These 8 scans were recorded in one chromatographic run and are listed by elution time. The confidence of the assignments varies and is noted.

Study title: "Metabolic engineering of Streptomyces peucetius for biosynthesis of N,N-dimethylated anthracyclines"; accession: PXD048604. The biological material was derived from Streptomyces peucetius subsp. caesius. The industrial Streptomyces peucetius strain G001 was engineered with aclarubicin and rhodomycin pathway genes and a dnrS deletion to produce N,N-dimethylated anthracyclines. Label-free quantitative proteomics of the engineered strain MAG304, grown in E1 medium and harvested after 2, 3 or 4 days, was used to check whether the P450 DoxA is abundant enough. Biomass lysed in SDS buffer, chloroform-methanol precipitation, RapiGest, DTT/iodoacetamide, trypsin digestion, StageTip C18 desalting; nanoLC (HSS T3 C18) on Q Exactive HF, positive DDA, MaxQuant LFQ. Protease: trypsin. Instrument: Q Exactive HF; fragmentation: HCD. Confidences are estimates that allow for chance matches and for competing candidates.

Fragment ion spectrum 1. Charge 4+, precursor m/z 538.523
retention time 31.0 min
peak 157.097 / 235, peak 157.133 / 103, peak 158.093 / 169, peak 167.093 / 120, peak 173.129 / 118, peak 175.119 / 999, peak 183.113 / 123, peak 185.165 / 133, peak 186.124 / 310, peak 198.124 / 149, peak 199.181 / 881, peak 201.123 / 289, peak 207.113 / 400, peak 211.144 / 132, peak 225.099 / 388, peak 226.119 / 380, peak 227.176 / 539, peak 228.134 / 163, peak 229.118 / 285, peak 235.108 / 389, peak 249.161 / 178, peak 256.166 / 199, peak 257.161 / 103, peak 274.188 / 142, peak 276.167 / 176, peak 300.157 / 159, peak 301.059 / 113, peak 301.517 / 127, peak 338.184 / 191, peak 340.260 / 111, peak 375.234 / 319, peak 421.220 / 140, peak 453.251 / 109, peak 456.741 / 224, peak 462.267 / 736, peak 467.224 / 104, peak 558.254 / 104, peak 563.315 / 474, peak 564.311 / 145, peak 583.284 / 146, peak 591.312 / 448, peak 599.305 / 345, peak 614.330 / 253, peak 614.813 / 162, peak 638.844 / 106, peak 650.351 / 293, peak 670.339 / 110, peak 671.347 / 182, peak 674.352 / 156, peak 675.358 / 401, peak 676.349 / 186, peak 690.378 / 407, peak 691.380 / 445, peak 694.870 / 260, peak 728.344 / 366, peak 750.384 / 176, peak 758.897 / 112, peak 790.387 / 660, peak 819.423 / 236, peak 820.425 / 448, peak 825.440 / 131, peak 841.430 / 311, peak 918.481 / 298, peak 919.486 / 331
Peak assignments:
- 175.119: y1+
- 274.188: y2+
- 375.234: y3+
- 462.267: y4+
- 563.315: y5+
- 650.351: y6+
- 227.176: b2+
- 340.260: b3+
- 614.330: b10++
- 671.347: b11++
- 158.093: y1-NH3+
- 257.161: y2-NH3+
- 199.181: a2+
Top candidate: LLILHADH[Carbamidomethyl]EQNC[Carbamidomethyl]STSTVR 30%; else LLILH[Carbamidomethyl]ADHEQNC[Carbamidomethyl]STSTVR 25%; else LLILHADHE[Carbamidomethyl]QNC[Carbamidomethyl]STSTVR 5%; else LLILHAD[Carbamidomethyl]HEQNC[Carbamidomethyl]STSTVR 5%; else other 35%
These differ only in where the modification sits.

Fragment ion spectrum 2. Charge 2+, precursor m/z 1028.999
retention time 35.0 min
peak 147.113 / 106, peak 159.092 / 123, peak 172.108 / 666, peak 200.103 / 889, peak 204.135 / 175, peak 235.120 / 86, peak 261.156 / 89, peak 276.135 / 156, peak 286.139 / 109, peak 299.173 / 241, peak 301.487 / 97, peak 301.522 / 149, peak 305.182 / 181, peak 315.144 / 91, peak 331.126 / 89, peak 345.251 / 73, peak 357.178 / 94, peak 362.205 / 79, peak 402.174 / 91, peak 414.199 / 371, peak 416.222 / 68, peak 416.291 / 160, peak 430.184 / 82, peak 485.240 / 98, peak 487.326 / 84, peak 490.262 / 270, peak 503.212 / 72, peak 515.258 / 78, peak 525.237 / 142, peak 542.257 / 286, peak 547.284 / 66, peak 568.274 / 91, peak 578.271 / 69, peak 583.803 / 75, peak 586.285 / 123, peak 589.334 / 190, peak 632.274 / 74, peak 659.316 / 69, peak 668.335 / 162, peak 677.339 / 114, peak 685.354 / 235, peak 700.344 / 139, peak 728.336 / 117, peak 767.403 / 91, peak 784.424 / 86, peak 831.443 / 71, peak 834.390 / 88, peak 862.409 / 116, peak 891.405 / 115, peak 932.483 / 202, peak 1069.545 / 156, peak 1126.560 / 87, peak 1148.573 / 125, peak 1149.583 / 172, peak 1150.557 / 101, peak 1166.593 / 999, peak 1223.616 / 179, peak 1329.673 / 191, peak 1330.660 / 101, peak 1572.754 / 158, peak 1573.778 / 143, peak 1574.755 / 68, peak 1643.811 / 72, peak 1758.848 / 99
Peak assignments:
- 147.113: y1+
- 204.135: y2+
- 305.182: y3+
- 490.262: y5+
- 589.334: y6+
- 831.443: y8+
- 932.483: y9+
- 1069.545: y10+
- 1166.593: y11+
- 583.803: y11++
- 1329.673: y12+
- 1572.754: y14+
- 1643.811: y15+
- 1758.848: y16+
- 200.103: b2+
- 299.173: b3+
- 414.199: b4+
- 485.240: b5+
- 542.257: b6+
- 728.336: b7+
- 891.405: b8+
- 1148.573: y11-H2O+
- 1149.583: y11-NH3+
- 172.108: a2+
- 700.344: a7+
- 235.120: internal-PH
- 286.139: internal-AVD
- 315.144: internal-AGW
- 357.178: internal-AVDA
- 578.271: internal-PHTNQ
- 677.339: internal-PHTNQV
- 159.092: imm. W
Top candidate: [Carbamidomethyl]-AAVDAGWYPHTNQVGQTGK 75%; else other 25%

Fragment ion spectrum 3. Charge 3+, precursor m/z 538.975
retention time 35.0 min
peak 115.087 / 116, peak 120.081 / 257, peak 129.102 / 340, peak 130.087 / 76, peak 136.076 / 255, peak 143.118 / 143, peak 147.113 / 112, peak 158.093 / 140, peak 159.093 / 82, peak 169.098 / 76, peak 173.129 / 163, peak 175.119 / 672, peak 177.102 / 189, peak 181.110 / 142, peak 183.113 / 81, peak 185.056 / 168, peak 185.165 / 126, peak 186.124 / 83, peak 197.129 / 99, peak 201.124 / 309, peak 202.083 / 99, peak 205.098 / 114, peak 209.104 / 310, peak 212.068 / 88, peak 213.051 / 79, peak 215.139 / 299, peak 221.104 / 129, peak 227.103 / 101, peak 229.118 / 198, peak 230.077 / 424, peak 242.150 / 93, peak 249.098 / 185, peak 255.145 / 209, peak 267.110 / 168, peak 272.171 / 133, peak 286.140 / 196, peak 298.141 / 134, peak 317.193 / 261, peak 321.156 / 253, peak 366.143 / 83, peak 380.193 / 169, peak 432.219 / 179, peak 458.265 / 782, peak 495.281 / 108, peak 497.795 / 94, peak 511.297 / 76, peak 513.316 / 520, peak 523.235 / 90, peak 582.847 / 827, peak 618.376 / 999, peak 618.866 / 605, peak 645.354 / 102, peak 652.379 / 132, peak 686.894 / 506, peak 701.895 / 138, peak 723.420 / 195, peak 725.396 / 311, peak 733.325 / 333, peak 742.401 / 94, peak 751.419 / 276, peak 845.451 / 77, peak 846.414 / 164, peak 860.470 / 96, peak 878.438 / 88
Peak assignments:
- 175.119: y1+
- 272.171: y2+
- 513.316: y4+
- 725.396: y6+
- 497.795: y8++
- 582.847: y10++
- 686.894: y12++
- 458.265: y12+++
- 380.193: b3+
- 158.093: y1-NH3+
- 255.145: y2-NH3+
- 215.139: a2+
- 242.150: internal-AGL
Top candidate: VE[Methyl]HAGLIRPDQLPR 80%; else other 20%

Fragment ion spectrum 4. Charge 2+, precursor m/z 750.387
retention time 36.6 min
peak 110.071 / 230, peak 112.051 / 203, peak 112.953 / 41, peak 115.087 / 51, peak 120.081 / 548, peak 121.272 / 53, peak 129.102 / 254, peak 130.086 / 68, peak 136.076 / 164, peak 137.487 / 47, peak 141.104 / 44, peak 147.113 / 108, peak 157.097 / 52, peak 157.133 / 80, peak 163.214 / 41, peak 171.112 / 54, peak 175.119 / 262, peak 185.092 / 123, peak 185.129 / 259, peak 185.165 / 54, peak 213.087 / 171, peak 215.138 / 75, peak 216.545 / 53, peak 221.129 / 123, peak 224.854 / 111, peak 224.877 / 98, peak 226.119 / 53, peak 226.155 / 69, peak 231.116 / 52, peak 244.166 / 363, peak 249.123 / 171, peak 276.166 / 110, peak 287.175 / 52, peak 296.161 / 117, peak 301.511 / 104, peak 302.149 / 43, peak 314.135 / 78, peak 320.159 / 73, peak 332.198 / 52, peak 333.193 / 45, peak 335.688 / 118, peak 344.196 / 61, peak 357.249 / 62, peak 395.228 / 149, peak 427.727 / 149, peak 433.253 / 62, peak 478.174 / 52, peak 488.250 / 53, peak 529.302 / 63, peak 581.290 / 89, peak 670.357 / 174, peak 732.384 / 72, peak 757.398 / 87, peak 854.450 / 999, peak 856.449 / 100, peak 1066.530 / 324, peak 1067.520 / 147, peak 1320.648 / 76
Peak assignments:
- 175.119: y1+
- 757.398: y7+
- 854.450: y8+
- 427.727: y8++
- 1066.530: y10+
- 185.129: b2+
- 332.198: b3+
- 157.133: a2+
- 302.149: internal-AFT-H2O
- 314.135: internal-TPD
- 320.159: internal-AFT
- 120.081: imm. F
Top candidate: LAFTPDPSPQAQAR at M+1 99%
Share of listed intensity explained: 39%; Backbone bonds with an ion: 6 of 13; Order not fixed by the main ion series: L1-A2, P5-D6, S8-A13

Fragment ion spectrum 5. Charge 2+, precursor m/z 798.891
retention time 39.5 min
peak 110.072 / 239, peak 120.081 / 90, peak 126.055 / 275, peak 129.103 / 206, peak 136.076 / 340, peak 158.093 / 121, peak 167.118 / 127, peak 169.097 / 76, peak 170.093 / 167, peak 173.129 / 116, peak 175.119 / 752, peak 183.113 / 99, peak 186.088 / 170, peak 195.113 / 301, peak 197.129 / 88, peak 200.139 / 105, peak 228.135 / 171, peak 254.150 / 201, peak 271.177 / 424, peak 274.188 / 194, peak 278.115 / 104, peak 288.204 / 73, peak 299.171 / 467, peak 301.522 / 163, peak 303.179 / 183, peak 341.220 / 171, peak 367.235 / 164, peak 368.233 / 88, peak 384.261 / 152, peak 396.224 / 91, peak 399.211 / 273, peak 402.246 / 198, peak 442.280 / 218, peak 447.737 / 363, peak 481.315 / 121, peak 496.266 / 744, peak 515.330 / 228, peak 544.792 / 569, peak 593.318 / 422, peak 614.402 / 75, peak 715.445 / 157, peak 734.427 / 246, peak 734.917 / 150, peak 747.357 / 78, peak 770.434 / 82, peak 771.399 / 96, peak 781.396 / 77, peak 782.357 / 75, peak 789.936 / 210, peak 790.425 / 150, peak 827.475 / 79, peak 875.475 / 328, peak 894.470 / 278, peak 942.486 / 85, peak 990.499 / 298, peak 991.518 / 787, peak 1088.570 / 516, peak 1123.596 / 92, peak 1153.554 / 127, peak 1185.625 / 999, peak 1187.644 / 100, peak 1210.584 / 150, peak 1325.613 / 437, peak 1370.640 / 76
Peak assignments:
- 175.119: y1+
- 303.179: y2+
- 402.246: y3+
- 515.330: y4+
- 614.402: y5+
- 715.445: y6+
- 875.475: y7+
- 990.499: y8+
- 1210.584: y10+
- 1325.613: y11+
- 158.093: y1-NH3+
- 254.150: b3-H2O+
- 341.220: internal-LVQ
- 136.076: imm. Y
Top candidate: ASIN[Deamidated]GYDC[Carbamidomethyl]TVLVQR 90%
Share of listed intensity explained: 25%; Backbone bonds with an ion: 10 of 13; Order not fixed by the main ion series: A1-I3, G5-Y6

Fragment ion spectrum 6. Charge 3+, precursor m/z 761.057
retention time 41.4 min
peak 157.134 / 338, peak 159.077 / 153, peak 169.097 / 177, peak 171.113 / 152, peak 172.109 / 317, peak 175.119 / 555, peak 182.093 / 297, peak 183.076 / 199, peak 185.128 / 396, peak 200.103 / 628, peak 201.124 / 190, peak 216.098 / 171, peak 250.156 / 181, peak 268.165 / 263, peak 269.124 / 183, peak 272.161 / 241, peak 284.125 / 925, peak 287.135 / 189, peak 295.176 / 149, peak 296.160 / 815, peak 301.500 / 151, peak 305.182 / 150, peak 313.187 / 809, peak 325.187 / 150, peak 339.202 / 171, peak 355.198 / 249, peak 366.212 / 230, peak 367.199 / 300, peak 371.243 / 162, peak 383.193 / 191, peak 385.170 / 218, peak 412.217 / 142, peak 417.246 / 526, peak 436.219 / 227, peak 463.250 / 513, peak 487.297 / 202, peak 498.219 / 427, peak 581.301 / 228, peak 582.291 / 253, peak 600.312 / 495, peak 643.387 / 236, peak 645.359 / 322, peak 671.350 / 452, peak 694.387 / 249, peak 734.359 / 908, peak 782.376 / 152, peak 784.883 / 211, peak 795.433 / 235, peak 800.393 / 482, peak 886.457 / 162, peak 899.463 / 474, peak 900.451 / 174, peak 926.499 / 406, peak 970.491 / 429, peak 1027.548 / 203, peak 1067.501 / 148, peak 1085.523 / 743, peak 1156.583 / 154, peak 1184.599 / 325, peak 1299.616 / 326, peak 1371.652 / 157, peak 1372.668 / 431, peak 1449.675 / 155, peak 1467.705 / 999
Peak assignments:
- 305.182: y3+
- 463.250: y5+
- 600.312: y6+
- 671.350: y7+
- 800.393: y8+
- 899.463: y9+
- 970.491: y10+
- 1085.523: y11+
- 1184.599: y12+
- 1299.616: y13+
- 1467.705: y15+
- 734.359: y15++
- 784.883: y16++
- 200.103: b2+
- 313.187: b3+
- 782.376: y8-H2O+
- 1067.501: y11-H2O+
- 182.093: b2-H2O+
- 183.076: b2-NH3+
- 295.176: b3-H2O+
- 296.160: b3-NH3+
- 366.212: b4-H2O+
- 367.199: b4-NH3+
- 581.301: b7-H2O+
- 582.291: b7-NH3+
- 694.387: b8-H2O+
- 795.433: b9-H2O+
- 900.451: b19-H2O++
- 172.109: a2+
- 157.134: internal-AL-CO
- 159.077: internal-AS
- 169.097: internal-PA
- 171.113: internal-GL
- 185.128: internal-AL
- 216.098: internal-SAG
- 272.161: internal-LAS
- 284.125: internal-PAD
- 287.135: internal-ASAG
- 383.193: internal-PADV
- 385.170: internal-TPAD
- 498.219: internal-PADVD
Top candidate: QALASAGLTPADVDAVEAHGTGTK at M+1 99%
Share of listed intensity explained: 73%; Backbone bonds with an ion: 14 of 23; Order not fixed by the main ion series: Q1-A2, A4-L8, P10-A11, G20-T21, G22-K24

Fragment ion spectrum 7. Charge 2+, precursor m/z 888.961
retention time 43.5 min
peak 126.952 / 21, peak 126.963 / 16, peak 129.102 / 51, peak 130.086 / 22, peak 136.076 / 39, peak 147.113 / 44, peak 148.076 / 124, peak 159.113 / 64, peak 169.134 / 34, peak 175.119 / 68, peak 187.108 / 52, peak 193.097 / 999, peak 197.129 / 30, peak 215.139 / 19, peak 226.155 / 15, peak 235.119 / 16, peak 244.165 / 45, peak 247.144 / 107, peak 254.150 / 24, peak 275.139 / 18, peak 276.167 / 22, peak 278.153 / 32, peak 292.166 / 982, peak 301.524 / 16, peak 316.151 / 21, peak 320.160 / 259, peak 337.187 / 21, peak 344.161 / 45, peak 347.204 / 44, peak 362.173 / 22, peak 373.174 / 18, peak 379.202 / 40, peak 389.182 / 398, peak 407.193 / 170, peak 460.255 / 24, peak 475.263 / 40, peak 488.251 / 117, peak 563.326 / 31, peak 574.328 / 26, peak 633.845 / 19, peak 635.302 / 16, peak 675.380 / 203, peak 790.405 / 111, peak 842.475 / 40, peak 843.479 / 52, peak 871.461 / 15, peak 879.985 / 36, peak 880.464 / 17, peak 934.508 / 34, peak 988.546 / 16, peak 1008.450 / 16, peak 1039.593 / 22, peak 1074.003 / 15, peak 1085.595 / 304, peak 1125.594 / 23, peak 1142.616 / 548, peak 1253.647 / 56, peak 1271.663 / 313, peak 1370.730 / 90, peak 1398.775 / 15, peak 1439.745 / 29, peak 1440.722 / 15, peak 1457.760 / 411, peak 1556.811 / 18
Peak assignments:
- 175.119: y1+
- 276.167: y2+
- 347.204: y3+
- 475.263: y4+
- 574.328: y5+
- 675.380: y6+
- 790.405: y7+
- 988.546: y9+
- 1085.595: y10+
- 1142.616: y11+
- 1271.663: y12+
- 1370.730: y13+
- 1457.760: y14+
- 320.160: b2+
- 407.193: b3+
- 635.302: b5+
- 871.461: y8-H2O+
- 1125.594: y11-NH3+
- 1253.647: y12-H2O+
- 1439.745: y14-H2O+
- 1440.722: y14-NH3+
- 389.182: b3-H2O+
- 488.251: b4-H2O+
- 193.097: a1+
- 292.166: a2+
- 379.202: a3+
- 159.113: internal-VS-CO
- 169.134: internal-PV-CO
- 187.108: internal-VS
- 197.129: internal-PV
- 254.150: internal-GPV
- 316.151: internal-SVE
- 373.174: internal-SVEG
- 136.076: imm. Y
Top candidate: [Carbamidomethyl]-YVSVEGPVVDTVQATR 70%; else other 30%

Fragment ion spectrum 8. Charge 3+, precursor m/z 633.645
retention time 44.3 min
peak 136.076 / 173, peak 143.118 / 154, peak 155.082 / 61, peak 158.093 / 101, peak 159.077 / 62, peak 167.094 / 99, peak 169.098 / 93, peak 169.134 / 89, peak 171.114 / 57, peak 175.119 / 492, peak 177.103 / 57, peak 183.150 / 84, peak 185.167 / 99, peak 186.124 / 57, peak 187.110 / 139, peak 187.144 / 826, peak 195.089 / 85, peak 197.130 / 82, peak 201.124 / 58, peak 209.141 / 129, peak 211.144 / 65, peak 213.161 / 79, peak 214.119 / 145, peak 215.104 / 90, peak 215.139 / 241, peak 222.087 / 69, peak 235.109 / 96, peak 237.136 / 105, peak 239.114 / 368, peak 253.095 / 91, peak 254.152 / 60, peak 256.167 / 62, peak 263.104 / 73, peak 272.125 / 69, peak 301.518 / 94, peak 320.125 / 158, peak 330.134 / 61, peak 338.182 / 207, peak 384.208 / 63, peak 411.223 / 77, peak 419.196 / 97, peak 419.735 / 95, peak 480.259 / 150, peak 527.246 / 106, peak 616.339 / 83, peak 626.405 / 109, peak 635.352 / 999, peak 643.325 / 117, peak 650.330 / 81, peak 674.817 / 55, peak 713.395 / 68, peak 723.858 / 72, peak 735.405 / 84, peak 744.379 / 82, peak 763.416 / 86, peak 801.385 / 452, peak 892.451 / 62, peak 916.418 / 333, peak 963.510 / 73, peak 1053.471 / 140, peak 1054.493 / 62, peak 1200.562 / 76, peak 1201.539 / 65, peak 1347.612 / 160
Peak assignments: none
Top candidate: unassigned